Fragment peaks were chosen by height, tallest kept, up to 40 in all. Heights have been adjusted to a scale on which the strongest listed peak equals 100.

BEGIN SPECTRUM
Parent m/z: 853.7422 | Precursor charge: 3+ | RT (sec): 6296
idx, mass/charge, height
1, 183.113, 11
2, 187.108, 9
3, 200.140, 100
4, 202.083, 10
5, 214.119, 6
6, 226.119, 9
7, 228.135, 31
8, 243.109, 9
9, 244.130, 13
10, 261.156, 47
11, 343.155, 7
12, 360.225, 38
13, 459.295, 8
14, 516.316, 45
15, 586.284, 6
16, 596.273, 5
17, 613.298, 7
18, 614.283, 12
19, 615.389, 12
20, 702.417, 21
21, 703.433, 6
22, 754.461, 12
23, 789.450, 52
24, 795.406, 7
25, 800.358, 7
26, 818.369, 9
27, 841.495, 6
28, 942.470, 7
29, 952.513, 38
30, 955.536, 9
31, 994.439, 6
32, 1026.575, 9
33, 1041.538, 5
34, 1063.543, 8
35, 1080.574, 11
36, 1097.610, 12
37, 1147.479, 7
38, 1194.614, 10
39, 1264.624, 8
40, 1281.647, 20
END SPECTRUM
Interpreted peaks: {"internal-SV": 187.11, "a2": 200.14, "internal-SN": 202.08, "internal-VN": 214.12, "b2": 228.14, "internal-NQ": 243.11, "y2-NH3": 244.13, "y2": 261.16, "y3": 360.23, "y4": 459.30, "y5": 516.32, "a6": 586.28, "b6-H2O": 596.27, "b6": 614.28, "y6": 615.39, "y7": 702.42, "y8": 789.45, "b8-H2O": 800.36, "b8": 818.37, "y9": 952.51, "y10-NH3": 1063.54, "y10": 1080.57, "b11-H2O": 1147.48, "y11": 1194.61, "y12-NH3": 1264.62, "y12": 1281.65}
Peptide: NIDGN(+0.98)VGFMDTLSNQYSSVGVVNK
Confidence in the match: 0.85
Modified residues: deamidation on N5
Monoisotopic mass: 2558.1959 Da
Mass error: +3.5 ppm
Cleavages seen: 14 of 23
Precursor neutral mass: 2558.205 Da

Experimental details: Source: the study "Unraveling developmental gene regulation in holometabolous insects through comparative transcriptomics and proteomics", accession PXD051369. The sample was prepared from Bombyx mori. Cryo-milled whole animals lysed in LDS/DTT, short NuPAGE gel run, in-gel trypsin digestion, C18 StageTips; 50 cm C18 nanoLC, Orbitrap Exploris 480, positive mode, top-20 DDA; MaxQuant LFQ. Sample conditions: material: whole animal; time: egg, freshly laid (white); stage: egg. The proteins had been digested by trypsin. The peptide ions were fragmented by HCD; the mass spectrometer was Orbitrap Exploris 480.